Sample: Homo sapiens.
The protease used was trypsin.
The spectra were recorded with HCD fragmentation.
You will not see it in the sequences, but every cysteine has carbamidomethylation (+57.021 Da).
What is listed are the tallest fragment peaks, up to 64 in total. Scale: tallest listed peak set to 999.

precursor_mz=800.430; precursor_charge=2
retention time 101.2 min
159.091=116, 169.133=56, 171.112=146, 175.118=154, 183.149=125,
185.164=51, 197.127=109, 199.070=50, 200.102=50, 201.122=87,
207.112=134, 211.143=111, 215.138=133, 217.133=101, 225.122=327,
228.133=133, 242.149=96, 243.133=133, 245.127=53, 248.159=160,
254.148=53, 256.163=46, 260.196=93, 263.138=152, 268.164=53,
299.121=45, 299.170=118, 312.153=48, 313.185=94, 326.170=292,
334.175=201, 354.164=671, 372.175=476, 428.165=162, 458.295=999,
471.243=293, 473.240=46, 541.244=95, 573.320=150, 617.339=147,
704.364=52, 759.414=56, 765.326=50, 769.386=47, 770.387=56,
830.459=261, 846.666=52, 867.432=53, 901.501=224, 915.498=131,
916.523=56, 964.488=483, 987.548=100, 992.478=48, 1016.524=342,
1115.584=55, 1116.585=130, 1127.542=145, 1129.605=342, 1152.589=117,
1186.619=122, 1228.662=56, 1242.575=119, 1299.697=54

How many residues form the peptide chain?
Peptide length = 15 residues.

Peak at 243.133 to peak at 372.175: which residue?
A residue mass of 129.043, that of glutamate (E), matches the observed gap of 129.042.

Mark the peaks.
y2+ (248.159) | y4+ (458.295) | y5+ (573.320) | y8+ (830.459) | y9+ (901.501) | y10+ (1016.524) | y11+ (1129.605) | y12+ (1228.662) | b2+ (243.133) | b3+ (372.175) | b4+ (471.243) | b7+ (770.387) | b2-H2O+ (225.122) | b3-H2O+ (354.164) | a2+ (215.138) | internal PL-CO (183.149) | internal TV (201.122) | internal PL (211.143) | internal VDP (312.153) | internal DPL (326.170)

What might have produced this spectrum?
[+42.0106]-ISEVLDAGTVDPLTK
Certainty: 99%